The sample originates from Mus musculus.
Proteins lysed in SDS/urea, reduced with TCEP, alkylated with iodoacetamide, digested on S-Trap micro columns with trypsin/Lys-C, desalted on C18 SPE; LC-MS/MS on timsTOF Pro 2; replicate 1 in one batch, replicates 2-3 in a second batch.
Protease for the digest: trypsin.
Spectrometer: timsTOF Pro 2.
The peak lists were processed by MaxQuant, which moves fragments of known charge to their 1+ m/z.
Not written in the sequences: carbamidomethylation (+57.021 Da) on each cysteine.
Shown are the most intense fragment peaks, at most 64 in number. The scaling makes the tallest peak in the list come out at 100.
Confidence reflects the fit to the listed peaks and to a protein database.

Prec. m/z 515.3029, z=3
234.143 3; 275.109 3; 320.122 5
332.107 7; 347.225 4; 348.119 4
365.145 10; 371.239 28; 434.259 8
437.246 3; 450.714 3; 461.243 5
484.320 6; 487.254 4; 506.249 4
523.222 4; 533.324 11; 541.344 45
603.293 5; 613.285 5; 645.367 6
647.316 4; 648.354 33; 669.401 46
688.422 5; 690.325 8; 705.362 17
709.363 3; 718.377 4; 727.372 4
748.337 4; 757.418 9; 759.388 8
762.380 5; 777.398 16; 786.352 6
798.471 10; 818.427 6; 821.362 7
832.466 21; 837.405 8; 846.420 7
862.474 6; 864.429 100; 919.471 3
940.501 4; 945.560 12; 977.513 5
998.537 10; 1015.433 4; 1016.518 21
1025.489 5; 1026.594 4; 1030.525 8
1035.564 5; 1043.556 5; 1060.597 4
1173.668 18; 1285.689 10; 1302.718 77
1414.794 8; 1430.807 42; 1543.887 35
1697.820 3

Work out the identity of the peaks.
688.422	y(5)
945.560	y(7)
1060.597	y(8)
1173.668	y(9)
1302.718	y(10)
1430.807	y(11)
1043.556	y(8)-NH3
1285.689	y(10)-NH3
234.143	b(4)-NH3²⁺
1543.887	precursor

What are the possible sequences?
LKELDKEIRPFR
P(correct): 99%
Alternatives: -

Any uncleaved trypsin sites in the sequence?
n = 2; after K2 and K6.

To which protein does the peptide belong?
TNF receptor-associated factor 3 (Traf3, Q60803), residues 329 to 340.

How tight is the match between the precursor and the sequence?
We calculate m/z 515.3033, so the error is -0.9 ppm.